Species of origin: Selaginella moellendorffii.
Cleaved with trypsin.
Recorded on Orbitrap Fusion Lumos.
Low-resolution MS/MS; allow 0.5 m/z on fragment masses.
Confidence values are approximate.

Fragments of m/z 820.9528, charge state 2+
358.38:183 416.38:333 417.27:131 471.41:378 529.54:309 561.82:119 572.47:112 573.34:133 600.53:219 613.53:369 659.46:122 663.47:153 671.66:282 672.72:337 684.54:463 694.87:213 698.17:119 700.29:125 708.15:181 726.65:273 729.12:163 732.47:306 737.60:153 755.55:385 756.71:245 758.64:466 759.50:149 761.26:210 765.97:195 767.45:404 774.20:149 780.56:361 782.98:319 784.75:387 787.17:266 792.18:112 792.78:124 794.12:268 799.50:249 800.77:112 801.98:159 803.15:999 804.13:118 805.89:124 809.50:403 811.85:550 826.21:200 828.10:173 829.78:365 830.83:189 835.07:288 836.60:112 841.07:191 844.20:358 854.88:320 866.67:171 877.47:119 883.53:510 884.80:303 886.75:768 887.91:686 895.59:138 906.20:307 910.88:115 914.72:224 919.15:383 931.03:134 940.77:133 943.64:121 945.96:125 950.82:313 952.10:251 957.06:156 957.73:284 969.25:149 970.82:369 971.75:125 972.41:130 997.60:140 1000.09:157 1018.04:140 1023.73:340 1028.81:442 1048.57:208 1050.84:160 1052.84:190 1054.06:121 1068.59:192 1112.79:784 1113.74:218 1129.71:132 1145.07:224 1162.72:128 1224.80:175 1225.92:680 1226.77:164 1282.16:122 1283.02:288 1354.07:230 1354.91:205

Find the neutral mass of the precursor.
By the relation M = (m/z − 1.00728) × 2, M is 1639.891 Da.

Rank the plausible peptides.
(ac)-ATEGLVAAGASAALGALR
Certainty: 99%

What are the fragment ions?
416.38 (y4), 529.54 (y5), 600.53 (y6), 671.66 (y7), 758.64 (y8), 829.78 (y9), 886.75 (y10), 957.73 (y11), 1028.81 (y12), 613.53 (b6), 684.54 (b7), 755.55 (b8), 883.53 (b10), 970.82 (b11), 1112.79 (b13), 1225.92 (b14), 1283.02 (b15), 940.77 (y11-NH3), 737.60 (b8-H2O), 1023.73 (b12-H2O), 417.27 (y4 iso1), 756.71 (b8 iso1), 759.50 (y8 iso1), 830.83 (y9 iso1), 971.75 (b11 iso1), 1113.74 (b13 iso1), 1226.77 (b14 iso1)

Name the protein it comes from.
Protein kinase domain-containing protein (SELMODRAFT_446494, D8SRX6), residues 2 to 19; number of other genes with the same peptide: 1.